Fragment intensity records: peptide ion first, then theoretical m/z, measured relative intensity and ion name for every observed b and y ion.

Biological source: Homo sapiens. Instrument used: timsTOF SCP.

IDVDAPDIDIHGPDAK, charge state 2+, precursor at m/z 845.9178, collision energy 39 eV
218.150  61 <y2+>; 229.118  100 <b2+>; 333.177  44 <y3+>; 430.230  62 <y4+>; 443.214  65 <b4+>; 487.251  31 <y5+>; 514.251  72 <b5+>; 624.310  61 <y6+>; 726.330  79 <b7+>; 737.394  38 <y7+>
852.421  17 <y8+>; 1177.585  61 <y11+>; 1204.584  31 <b11+>; 1248.622  33 <y12+>; 1358.659  7 <b13+>

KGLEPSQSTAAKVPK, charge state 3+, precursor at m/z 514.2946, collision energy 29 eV
244.166  35 <y2+>; 343.234  58 <y3+>; 401.245  25 <y8++>; 428.250  100 <b4+>; 471.329  44 <y4+>; 525.303  38 <b5+>; 535.777  50 <b11++>; 542.366  47 <y5+>; 557.317  23 <y11++>; 612.335  28 <b6+>
613.403  47 <y6+>; 649.359  51 <b13++>; 697.886  63 <b14++>; 706.891  32 <y14++>; 714.451  21 <y7+>; 740.394  48 <b7+>; 801.483  30 <y8+>; 827.426  33 <b8+>; 928.473  20 <b9+>; 999.511  37 <b10+>
1070.548  24 <b11+>; 1113.626  28 <y11+>

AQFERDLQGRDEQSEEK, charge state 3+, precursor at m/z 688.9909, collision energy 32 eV
276.155  69 <y2+>; 347.171  17 <b3+>; 405.198  21 <y3+>; 476.214  14 <b4+>; 492.230  15 <y4+>; 494.746  31 <b8++>; 601.307  35 <b10++>; 603.273  27 <y10++>; 620.289  3 <y5+>; 632.315  10 <b5+>
658.821  52 <b11++>; 659.815  41 <y11++>; 717.329  28 <y12++>; 723.342  27 <b12++>; 747.342  73 <b6+>; 749.331  34 <y6+>; 787.371  18 <b13++>; 795.379  32 <y13++>; 830.887  24 <b14++>; 864.358  10 <y7+>
895.409  100 <b15++>; 933.435  23 <y15++>; 959.930  61 <b16++>; 997.464  3 <y16++>; 1077.481  8 <y9+>

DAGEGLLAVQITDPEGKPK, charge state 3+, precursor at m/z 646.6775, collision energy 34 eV
244.093  41 <b3+>; 244.166  26 <y2+>; 328.192  8 <y6++>; 372.261  21 <y3+>; 373.135  39 <b4+>; 385.706  33 <y7++>; 429.282  66 <y4+>; 430.157  29 <b5+>; 492.772  22 <y9++>; 543.241  28 <b6+>
556.801  32 <y10++>; 558.325  23 <y5+>; 606.335  37 <y11++>; 641.854  36 <y12++>; 655.377  19 <y6+>; 656.325  34 <b7+>; 698.396  61 <y13++>; 727.362  27 <b8+>; 754.938  37 <y14++>; 770.404  50 <y7+>
783.448  100 <y15++>; 826.430  38 <b9+>; 847.970  33 <y16++>; 871.452  67 <y8+>; 876.481  38 <y17++>; 954.489  23 <b10+>; 984.536  22 <y9+>; 1112.595  29 <y10+>; 1211.663  30 <y11+>; 1282.700  29 <y12+>
1395.784  17 <y13+>

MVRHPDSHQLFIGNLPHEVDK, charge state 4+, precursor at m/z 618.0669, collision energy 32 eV
362.685  30 <y6++>; 387.217  72 <b3+>; 490.251  100 <y4+>; 627.310  49 <y5+>; 674.833  59 <b11++>; 724.362  61 <y6+>; 736.356  44 <b6+>; 816.907  42 <b14++>; 823.388  27 <b7+>; 837.446  46 <y7+>
1008.511  35 <y9+>

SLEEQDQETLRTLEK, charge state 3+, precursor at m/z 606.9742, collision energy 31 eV
330.166  55 <b3+>; 389.239  53 <y3+>; 459.209  30 <b4+>; 490.287  36 <y4+>; 495.285  65 <y8++>; 559.314  64 <y9++>; 646.388  27 <y5+>; 680.857  67 <y11++>; 702.294  32 <b6+>; 745.378  100 <y12++>
759.472  34 <y6+>; 809.900  75 <y13++>; 860.520  40 <y7+>; 866.442  20 <y14++>; 989.563  43 <y8+>; 1117.621  10 <y9+>; 1232.648  12 <y10+>

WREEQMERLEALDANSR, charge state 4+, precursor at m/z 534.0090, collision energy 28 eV
262.151  18 <y2+>; 343.188  17 <b2+>; 376.194  36 <y3+>; 447.231  59 <y4+>; 472.230  10 <b3+>; 562.258  100 <y5+>; 572.807  24 <y10++>; 573.261  23 <b8++>; 601.273  16 <b4+>; 637.328  35 <y11++>
675.342  13 <y6+>; 694.325  73 <b10++>; 702.849  22 <y12++>; 729.331  31 <b5+>; 729.843  54 <b11++>; 746.379  19 <y7+>; 766.878  17 <y13++>; 786.385  18 <b12++>; 843.899  30 <b13++>; 860.372  6 <b6+>
875.422  11 <y8+>; 989.415  10 <b7+>

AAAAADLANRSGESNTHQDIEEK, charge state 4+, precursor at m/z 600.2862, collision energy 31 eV
500.241  26 <y8++>; 518.282  53 <y4+>; 557.262  87 <y9++>; 584.304  74 <b7+>; 599.794  100 <b13++>; 761.368  32 <y6+>; 1012.517  10 <b11+>

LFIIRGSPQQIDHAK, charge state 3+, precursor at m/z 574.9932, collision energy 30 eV
218.150  31 <y2+>; 261.160  40 <b2+>; 292.164  49 <y5++>; 322.218  27 <b5++>; 355.209  46 <y3+>; 374.244  35 <b3+>; 394.245  52 <b7++>; 468.749  35 <y8++>; 470.236  50 <y4+>; 570.830  39 <b10++>
583.320  56 <y5+>; 618.826  34 <y11++>; 643.429  27 <b5+>; 675.368  6 <y12++>; 684.885  25 <b12++>; 700.450  26 <b6+>; 711.378  42 <y6+>; 731.910  100 <y13++>; 753.415  36 <b13++>; 787.482  35 <b7+>
805.444  48 <y14++>; 839.437  24 <y7+>; 936.490  25 <y8+>; 1012.594  19 <b9+>; 1080.543  22 <y10+>; 1140.652  22 <b10+>; 1236.644  10 <y11+>